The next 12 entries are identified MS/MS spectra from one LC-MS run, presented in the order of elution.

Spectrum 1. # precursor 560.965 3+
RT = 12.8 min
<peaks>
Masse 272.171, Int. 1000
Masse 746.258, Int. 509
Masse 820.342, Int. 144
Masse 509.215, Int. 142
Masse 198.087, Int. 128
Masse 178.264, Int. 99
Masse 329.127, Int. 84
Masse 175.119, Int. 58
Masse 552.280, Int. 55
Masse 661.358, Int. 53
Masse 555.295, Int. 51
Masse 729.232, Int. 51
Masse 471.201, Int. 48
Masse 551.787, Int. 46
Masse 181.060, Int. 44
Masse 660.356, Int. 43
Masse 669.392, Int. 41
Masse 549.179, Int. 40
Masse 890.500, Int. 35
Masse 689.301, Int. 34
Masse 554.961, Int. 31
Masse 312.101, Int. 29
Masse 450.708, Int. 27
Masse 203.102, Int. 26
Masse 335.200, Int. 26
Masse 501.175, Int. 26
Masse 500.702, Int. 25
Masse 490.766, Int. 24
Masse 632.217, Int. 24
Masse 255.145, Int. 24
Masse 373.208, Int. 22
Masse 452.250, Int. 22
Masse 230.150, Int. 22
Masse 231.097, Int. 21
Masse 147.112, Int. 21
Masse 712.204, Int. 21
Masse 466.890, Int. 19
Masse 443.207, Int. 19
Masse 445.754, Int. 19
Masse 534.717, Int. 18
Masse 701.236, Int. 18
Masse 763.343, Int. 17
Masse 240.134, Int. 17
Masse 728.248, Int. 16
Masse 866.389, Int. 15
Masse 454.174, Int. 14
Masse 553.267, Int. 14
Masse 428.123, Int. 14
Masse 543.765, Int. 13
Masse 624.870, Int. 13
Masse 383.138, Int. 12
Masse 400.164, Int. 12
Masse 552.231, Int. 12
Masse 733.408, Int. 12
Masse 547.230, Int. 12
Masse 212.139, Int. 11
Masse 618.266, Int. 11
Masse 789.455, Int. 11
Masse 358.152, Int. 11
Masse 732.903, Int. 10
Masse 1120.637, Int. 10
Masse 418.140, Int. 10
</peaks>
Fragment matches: y1+ +K at 147.11, y3+ +PE at 373.21, y6+ +PAK at 669.39, y6++ at 335.20, y10+ at 1120.64, y11++ +K at 624.87, y13++ +SE at 732.90, b8-H2O+ at 866.39, precursor-H2O+++ at 554.96, precursor-H2O+++ isotope at 555.30, y13++ isotope at 733.41
Matches:
1. ESSEKPPEKPAKPEK, 90%
Molecular formula: C73H121N19O26 | Explained intensity: 7% | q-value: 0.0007 | Precursor neutral mass: 1679.873 Da

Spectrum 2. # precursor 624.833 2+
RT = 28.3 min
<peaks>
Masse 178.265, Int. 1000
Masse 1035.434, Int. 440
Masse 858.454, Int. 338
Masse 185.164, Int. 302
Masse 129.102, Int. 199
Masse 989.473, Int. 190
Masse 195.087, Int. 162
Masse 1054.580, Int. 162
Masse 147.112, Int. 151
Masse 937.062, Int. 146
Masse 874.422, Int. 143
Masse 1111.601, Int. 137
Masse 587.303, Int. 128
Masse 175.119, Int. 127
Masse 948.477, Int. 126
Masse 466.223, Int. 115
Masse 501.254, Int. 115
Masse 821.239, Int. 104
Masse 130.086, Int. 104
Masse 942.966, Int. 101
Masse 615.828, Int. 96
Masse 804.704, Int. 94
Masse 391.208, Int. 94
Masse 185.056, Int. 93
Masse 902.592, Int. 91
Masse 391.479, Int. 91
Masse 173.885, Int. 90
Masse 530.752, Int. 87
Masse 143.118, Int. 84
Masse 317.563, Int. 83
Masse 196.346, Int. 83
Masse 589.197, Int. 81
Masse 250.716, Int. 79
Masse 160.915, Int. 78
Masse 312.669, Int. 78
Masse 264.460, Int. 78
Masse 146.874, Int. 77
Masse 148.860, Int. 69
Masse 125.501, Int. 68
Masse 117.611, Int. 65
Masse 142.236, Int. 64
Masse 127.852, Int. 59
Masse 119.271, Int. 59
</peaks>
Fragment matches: y1+ +K at 147.11, y8+ at 858.45, y10+ +PV at 1054.58, y11+ +G at 1111.60, b2+ +HG at 195.09, b4+ +PV at 391.21, b10+ at 989.47, y1-H2O+ at 129.10, y1-NH3+ at 130.09, precursor-H2O++ at 615.83
Matches:
1. HGPVPAEATELK, 90%
Molecular formula: C55H89N15O18 | Explained intensity: 27% | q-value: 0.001 | Precursor neutral mass: 1247.651 Da

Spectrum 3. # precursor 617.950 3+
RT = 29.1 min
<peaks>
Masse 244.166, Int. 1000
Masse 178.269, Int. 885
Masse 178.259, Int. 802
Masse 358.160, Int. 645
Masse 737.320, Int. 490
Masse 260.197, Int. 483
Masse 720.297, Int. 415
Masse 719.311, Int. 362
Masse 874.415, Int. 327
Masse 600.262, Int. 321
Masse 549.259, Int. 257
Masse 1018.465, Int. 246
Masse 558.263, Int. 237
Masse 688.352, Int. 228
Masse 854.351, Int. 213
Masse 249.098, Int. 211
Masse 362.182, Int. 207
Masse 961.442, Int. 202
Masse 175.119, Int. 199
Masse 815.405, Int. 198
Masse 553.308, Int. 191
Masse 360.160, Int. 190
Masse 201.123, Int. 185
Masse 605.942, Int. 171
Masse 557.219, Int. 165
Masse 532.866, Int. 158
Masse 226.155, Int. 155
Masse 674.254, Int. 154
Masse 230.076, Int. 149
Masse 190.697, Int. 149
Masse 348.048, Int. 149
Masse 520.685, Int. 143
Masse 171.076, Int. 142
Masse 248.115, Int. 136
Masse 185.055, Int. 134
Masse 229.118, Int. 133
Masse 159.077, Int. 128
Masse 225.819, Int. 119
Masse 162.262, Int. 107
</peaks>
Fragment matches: y2+ +PK at 244.17, y6+ at 688.35, y8+ +GE at 874.42, y9+ +S at 961.44, y10+ +G at 1018.47, y11++ +P at 558.26, b6+ at 737.32, y2-H2O+ at 226.16, y11-H2O++ at 549.26, b2-H2O+ at 248.12, b2-NH3+ at 249.10, b3-NH3+ at 362.18, b6-H2O+ at 719.31, b6-NH3+ at 720.30, b6-H2O++ at 360.16, internal-DI-CO at 201.12, internal-DI at 229.12, internal-ND at 230.08
Matches:
1. QHLENDPGSGEDTDIPK, 90%
Molecular formula: C76H118N22O32 | Explained intensity: 48% | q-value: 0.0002 | Precursor neutral mass: 1850.828 Da

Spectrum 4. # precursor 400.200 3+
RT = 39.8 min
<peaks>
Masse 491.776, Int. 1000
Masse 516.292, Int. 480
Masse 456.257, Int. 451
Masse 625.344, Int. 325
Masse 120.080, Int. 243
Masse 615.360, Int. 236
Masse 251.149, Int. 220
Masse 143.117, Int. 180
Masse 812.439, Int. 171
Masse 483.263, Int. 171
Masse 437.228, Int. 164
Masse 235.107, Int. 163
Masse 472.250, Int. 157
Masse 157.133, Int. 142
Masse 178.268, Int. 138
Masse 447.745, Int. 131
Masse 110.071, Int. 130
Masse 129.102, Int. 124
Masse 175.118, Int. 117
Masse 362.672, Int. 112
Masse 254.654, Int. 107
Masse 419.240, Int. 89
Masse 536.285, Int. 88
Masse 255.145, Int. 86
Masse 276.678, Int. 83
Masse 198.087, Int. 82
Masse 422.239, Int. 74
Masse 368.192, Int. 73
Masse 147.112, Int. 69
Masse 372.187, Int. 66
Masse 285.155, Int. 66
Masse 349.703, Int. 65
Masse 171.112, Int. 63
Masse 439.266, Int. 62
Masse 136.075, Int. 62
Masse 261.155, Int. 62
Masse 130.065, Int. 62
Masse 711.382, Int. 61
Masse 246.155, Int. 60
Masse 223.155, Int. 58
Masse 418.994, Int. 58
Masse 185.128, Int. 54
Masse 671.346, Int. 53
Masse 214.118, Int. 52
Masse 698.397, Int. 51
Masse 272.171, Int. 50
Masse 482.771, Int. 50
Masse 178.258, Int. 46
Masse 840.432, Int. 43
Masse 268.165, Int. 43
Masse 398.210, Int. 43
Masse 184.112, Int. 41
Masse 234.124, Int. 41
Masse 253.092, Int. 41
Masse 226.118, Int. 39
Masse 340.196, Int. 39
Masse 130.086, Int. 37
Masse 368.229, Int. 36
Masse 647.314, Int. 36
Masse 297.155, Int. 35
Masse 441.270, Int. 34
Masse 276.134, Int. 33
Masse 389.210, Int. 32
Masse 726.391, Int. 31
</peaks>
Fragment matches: y1+ +R at 175.12, y2+ +A at 246.16, y4+ +PE at 472.25, y6++ +HD at 362.67, a2+ at 235.11, imm H at 110.07, imm F at 120.08
Matches:
1. DFVLHDPEAR, 90%
Molecular formula: C53H79N15O17 | Explained intensity: 13% | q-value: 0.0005 | Precursor neutral mass: 1197.578 Da

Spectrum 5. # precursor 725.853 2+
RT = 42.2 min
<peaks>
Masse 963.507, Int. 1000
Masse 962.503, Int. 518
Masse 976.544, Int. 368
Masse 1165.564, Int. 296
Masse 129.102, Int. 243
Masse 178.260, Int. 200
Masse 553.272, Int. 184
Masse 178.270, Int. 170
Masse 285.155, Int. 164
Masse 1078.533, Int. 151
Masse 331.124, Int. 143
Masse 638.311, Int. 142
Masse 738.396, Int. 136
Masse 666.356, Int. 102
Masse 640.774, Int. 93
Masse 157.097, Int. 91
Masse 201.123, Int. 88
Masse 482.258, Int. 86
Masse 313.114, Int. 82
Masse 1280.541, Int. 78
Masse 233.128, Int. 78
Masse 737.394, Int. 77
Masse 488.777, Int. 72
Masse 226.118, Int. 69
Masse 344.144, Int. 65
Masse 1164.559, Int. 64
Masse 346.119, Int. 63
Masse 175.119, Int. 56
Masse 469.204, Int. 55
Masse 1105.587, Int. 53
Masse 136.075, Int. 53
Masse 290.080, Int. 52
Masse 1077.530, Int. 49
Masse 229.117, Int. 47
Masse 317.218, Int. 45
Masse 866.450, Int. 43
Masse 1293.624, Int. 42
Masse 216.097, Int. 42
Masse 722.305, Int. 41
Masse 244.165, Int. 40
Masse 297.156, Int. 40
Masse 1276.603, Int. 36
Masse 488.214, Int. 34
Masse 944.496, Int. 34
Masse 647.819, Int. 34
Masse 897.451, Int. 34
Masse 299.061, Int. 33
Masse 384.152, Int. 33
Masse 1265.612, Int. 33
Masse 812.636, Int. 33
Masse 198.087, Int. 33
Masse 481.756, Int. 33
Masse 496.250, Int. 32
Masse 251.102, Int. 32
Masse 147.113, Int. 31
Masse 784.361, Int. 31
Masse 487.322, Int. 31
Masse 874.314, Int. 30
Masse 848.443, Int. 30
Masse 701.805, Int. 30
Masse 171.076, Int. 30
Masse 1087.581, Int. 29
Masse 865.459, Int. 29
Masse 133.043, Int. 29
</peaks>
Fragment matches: y1+ +K at 147.11, y3+ +GL at 317.22, y5+ +GI at 487.32, y9+ at 976.54, y9++ at 488.78, y10+ +E at 1105.59, y11+ +C(cam) at 1265.61, b3+ +ANC(cam) at 346.12, y1-H2O+ at 129.10, y10-H2O+ at 1087.58, imm C(cam) at 133.04, imm Y at 136.08
Matches:
1. ANC(cam)EPQTYGIGLK, 90%
Molecular formula: C62H99N17O21S | Explained intensity: 17% | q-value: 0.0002 | Precursor neutral mass: 1449.691 Da
Another precursor seems to contribute: GVQSDPQALGSFSR/2 at m/z 724.86, with b2+ at 157.10, y1+ at 175.12, b3+ at 285.16, y4+ at 496.25, y5+ at 553.27, y6+ at 666.36, y7+ at 737.39, y9+ at 962.50, y10+ at 1077.53, y11+ at 1164.56

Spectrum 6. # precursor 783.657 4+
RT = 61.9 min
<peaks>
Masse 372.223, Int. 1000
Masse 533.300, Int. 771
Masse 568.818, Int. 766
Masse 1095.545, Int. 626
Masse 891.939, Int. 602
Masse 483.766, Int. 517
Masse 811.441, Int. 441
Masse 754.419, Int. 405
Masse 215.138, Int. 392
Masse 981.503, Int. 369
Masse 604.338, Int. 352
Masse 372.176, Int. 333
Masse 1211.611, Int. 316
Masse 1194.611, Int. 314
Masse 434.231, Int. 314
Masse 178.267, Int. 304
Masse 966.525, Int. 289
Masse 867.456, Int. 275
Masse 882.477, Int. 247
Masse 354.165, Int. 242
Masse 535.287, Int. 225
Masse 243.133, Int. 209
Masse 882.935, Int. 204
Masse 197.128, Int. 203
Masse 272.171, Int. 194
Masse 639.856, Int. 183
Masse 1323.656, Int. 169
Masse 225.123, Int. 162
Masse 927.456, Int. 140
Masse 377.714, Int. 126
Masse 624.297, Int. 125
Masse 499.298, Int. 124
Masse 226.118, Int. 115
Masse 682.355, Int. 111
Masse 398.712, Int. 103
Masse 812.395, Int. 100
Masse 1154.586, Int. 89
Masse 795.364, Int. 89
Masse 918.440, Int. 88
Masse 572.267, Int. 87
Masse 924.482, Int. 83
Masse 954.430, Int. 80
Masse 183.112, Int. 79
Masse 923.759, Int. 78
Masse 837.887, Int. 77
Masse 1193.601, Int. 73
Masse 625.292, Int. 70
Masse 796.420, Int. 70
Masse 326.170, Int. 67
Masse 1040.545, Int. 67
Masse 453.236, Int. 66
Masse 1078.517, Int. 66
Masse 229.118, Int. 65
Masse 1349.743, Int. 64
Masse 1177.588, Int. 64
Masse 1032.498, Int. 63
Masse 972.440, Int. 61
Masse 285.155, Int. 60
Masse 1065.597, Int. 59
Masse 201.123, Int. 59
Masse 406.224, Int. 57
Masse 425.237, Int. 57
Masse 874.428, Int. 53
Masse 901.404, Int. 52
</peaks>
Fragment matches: y2+ +PR at 272.17, y5+ +GGL at 499.30, y8+ +PGT at 754.42, y8++ at 377.71, y9+ +G at 811.44, y9++ at 406.22, y10+ +A at 882.48, y12+ +GT at 1040.55, y14+ +GG at 1154.59, y15+ +G at 1211.61, y22++ at 891.94, y23++ +A at 927.46, b8+ at 796.42, b8++ at 398.71, b9+ +A at 867.46, b9++ at 434.23, b10+ +V at 966.53, b10++ at 483.77, b11+ +V at 1065.60, b11++ at 533.30, b12++ +A at 568.82, b13++ +A at 604.34, b14++ +A at 639.86, b15+ +A at 1349.74, y15-H2O+ at 1193.60, y22-H2O++ at 882.94, internal-PV at 197.13, internal-VE-CO at 201.12, internal-AGP at 226.12, internal-VE at 229.12, internal-AAAA at 285.16, internal-PVE at 326.17
Matches:
1. (ac)-AASKPVEAAVVAAAAPSSGSGVGGGGTAGPGTGGLPR, 90%
Molecular formula: C132H219N41O47 | Explained intensity: 56% | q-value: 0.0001 | Precursor neutral mass: 3130.599 Da
Another precursor seems to contribute: ELEVNGIEFYPQK/2 at m/z 783.39, with b2+ at 243.13, b3+ at 372.18, y3+ at 372.22, y4+ at 535.29, y5+ at 682.36, y7+ at 924.48, y8+ at 981.50, y9+ at 1095.55, y10+ at 1194.61, y11+ at 1323.66

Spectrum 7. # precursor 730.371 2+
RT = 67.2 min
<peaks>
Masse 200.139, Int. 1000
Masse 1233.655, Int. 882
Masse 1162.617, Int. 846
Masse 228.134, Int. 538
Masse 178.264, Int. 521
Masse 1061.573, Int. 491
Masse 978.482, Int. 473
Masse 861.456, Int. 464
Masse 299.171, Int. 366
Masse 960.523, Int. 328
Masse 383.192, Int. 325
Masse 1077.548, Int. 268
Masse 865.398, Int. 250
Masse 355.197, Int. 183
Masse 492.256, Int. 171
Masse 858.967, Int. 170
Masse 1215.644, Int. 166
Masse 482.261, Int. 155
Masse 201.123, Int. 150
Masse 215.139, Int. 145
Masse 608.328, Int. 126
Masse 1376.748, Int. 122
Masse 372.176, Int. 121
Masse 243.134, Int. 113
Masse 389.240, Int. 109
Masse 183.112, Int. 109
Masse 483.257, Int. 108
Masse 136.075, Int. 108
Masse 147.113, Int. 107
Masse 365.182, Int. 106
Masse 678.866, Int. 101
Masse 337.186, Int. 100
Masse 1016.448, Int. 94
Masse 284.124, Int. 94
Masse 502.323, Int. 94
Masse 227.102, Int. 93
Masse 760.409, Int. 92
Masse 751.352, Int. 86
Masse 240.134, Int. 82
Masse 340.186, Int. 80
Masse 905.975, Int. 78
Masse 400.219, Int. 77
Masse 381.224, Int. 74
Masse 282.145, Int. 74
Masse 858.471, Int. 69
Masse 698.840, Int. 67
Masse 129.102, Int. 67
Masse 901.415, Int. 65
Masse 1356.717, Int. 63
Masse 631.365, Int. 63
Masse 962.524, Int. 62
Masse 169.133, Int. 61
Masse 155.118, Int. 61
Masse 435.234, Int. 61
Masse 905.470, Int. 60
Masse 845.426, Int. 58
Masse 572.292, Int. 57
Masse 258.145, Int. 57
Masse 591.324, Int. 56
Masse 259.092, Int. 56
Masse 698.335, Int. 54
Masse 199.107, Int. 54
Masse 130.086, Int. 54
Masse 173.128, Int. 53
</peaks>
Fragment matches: y3+ +PYR at 435.23, y4+ +G at 492.26, y5+ +V at 591.32, y6+ +C(cam) at 751.35, y7+ +N at 865.40, y8+ +L at 978.48, y9+ +V at 1077.55, b3+ +(pyro)-QAT at 284.12, b4+ +V at 383.19, b5+ +V at 482.26, b4-H2O+ at 365.18, a4+ at 355.20, imm Y at 136.08
Matches:
1. (pyro)-QATVVLNC(cam)VGPYR, 99%
Molecular formula: C64H102N18O19S | Explained intensity: 20% | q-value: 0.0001 | Precursor neutral mass: 1458.727 Da
Another precursor seems to contribute: NLATTVTEEILEK/2 at m/z 730.90, with y1+ at 147.11, b2+ at 228.13, b3+ at 299.17, y3+ at 389.24, b4+ at 400.22, y4+ at 502.32, y5+ at 631.37, y6+ at 760.41, y7+ at 861.46, y8+ at 960.52, y9+ at 1061.57, y10+ at 1162.62, y11+ at 1233.66

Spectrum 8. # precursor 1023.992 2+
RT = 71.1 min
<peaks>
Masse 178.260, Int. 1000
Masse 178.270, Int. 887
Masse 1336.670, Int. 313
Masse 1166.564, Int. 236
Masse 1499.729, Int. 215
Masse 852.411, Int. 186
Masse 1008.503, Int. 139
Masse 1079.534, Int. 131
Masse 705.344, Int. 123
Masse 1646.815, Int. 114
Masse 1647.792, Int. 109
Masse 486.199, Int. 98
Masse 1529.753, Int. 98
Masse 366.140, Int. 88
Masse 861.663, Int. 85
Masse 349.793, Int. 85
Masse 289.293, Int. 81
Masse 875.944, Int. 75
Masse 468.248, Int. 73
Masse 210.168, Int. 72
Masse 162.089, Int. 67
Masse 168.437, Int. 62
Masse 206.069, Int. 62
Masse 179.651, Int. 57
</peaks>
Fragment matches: y6+ at 705.34, y7+ +F at 852.41, y9+ +GV at 1008.50, y10+ +A at 1079.53, y11+ +S at 1166.56, y13+ +GL at 1336.67, y14+ +Y at 1499.73, y15+ +F at 1646.82
Matches:
1. ANNTFYGLSAGVFTNDIDK, 90%
Molecular formula: C91H135N23O31 | Explained intensity: 33% | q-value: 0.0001 | Precursor neutral mass: 2045.969 Da

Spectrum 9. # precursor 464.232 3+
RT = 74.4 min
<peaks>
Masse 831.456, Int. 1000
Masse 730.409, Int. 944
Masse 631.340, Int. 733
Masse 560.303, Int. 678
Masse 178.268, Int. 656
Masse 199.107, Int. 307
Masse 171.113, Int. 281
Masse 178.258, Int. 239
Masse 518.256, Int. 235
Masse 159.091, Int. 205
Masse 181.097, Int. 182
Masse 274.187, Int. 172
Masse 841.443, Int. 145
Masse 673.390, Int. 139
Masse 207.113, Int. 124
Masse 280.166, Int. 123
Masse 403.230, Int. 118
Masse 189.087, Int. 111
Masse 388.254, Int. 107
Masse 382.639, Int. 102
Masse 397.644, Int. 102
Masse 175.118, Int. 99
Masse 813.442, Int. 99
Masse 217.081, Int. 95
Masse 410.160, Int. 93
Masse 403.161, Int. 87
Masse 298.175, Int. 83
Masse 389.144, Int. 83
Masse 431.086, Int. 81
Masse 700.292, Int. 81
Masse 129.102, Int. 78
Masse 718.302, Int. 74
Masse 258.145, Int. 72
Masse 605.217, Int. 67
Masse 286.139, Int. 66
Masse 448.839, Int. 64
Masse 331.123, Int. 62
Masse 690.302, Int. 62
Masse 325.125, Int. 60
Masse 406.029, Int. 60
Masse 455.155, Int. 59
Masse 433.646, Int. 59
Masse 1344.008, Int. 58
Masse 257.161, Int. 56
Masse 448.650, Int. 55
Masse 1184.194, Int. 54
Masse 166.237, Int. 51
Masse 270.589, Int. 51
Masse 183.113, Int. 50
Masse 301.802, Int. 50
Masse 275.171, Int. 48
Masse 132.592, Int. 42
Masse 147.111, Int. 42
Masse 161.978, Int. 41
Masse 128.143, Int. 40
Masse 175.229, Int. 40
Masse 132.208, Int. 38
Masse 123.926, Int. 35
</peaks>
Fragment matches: y1+ +K at 147.11, y2+ +Q at 275.17, y3+ +L at 388.25, y5+ +GD at 560.30, y6+ +L at 673.39, b2+ +SE at 217.08, b3+ +W at 403.16, b5+ +SD at 605.22, b6+ +L at 718.30, y1-H2O+ at 129.10, y2-H2O+ at 257.16, y2-NH3+ at 258.15, b6-H2O+ at 700.29, a2+ at 189.09, imm W at 159.09
Matches:
1. SEWSDLLGDLQK, 99%
Molecular formula: C61H95N15O22 | Explained intensity: 21% | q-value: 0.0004 | Precursor neutral mass: 1389.674 Da

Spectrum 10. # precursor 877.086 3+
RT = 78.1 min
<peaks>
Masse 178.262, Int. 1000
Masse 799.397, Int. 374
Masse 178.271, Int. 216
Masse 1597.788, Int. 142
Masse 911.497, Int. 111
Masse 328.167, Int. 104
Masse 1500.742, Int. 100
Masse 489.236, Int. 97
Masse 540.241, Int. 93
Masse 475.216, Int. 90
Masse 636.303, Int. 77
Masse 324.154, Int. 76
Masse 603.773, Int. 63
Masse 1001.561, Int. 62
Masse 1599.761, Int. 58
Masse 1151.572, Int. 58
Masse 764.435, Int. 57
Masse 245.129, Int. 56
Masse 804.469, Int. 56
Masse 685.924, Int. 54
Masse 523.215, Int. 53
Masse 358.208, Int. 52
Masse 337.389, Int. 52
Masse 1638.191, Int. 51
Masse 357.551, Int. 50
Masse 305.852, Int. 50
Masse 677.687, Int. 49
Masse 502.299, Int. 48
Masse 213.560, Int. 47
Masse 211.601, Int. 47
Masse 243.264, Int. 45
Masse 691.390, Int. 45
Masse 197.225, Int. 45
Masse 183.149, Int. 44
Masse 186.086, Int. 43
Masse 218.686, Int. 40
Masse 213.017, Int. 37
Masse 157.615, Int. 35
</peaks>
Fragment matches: y4+ at 502.30, y6+ +YV at 764.44, y7+ +F at 911.50, y12+ at 1500.74, y13+ +P at 1597.79, y13++ at 799.40, b2+ +NA at 186.09, b6-H2O+ at 540.24, internal-EPP at 324.15, internal-PFTE at 475.22
Matches:
1. NAGESVPFTEPPESFEFYVQQVK, 90%
Molecular formula: C121H173N27O39 | Explained intensity: 30% | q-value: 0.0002 | Precursor neutral mass: 2628.236 Da

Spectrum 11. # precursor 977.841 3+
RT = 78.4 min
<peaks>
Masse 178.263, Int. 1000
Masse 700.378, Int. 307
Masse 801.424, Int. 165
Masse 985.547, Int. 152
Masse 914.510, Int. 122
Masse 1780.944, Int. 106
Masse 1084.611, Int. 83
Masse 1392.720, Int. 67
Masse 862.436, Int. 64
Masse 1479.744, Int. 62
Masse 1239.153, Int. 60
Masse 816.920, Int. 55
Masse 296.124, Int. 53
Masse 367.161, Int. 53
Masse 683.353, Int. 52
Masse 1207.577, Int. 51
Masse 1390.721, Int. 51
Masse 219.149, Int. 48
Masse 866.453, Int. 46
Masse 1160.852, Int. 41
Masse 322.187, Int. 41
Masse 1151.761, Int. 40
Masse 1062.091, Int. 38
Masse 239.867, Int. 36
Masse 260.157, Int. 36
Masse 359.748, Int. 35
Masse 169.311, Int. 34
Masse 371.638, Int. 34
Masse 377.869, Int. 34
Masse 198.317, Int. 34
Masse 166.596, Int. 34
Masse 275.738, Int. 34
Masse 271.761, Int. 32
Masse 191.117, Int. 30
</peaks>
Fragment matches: y2+ +FR at 322.19, y6+ at 700.38, y7+ +T at 801.42, y8+ +L at 914.51, y9+ +A at 985.55, y10+ +V at 1084.61, y16+ at 1780.94, y6-NH3+ at 683.35, y28-H2O++ at 1392.72, b3-H2O+ at 296.12, b4-H2O+ at 367.16
Matches:
1. ESPAAGPEAAAAKPDLEELVALTPPSPFR, 90%
Molecular formula: C131H207N33O43 | Explained intensity: 38% | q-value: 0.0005 | Precursor neutral mass: 2930.501 Da

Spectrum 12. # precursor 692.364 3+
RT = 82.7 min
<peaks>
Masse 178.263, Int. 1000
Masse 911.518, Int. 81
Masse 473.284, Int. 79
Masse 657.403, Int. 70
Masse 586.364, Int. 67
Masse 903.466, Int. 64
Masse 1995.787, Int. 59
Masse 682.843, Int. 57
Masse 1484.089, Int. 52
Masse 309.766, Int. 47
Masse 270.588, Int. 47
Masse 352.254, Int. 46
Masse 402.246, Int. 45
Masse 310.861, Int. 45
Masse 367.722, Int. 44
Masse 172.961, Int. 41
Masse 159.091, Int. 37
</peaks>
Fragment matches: y3+ +LNR at 402.25, y4+ +A at 473.28, y5+ +L at 586.36, y6+ +A at 657.40, y8+ +DM at 903.47
Matches:
1. AAASLDTVALSATDMALALNR, 90%
Molecular formula: C87H151N25O31S | Explained intensity: 17% | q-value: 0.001 | Precursor neutral mass: 2074.070 Da

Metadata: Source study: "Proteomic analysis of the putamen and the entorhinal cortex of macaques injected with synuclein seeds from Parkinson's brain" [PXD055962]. The protein sample was treated with trypsin for digestion. Spectra were acquired by HCD fragmentation; the instrument was Orbitrap Fusion Lumos.